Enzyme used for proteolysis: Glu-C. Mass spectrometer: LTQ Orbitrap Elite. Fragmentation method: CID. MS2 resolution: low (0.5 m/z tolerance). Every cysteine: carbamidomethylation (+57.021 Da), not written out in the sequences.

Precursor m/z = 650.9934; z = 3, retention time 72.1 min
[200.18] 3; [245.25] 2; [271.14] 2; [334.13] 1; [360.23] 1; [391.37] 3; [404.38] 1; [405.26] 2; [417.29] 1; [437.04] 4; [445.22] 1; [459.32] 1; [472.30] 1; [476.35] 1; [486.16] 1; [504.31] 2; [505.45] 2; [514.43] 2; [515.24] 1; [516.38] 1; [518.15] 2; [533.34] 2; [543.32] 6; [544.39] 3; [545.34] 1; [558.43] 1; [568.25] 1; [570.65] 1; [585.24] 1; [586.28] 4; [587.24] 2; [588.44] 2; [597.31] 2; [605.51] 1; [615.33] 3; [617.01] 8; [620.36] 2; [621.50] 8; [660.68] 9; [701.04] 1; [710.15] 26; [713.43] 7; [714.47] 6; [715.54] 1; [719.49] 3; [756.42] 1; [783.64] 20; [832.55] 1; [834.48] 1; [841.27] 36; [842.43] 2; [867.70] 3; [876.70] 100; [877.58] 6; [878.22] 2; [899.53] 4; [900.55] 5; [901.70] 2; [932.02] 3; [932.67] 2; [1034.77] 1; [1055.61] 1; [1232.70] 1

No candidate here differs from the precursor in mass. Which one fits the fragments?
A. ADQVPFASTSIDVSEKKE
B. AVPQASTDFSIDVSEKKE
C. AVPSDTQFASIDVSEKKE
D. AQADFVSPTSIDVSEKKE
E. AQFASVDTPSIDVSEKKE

D, i.e. AQADFVSPTSIDVSEKKE. The number of matched b and y ions is 11 for A, 11 for B, 11 for C, 19 for D and 14 for E.

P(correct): 99%
Annotated peaks:
620.36: y5
660.68: y12 2+
783.64: y14 2+
841.27: y15 2+
876.70: y16 2+
200.18: b2
867.70: y16-H2O 2+
621.50: y17-H2O 3+
615.33: b6-NH3
899.53: b9-H2O
900.55: b9-NH3
617.01: y11 2+ or b12 2+
710.15: y13 2+ or b14 2+
901.70: b9-NH3 M+1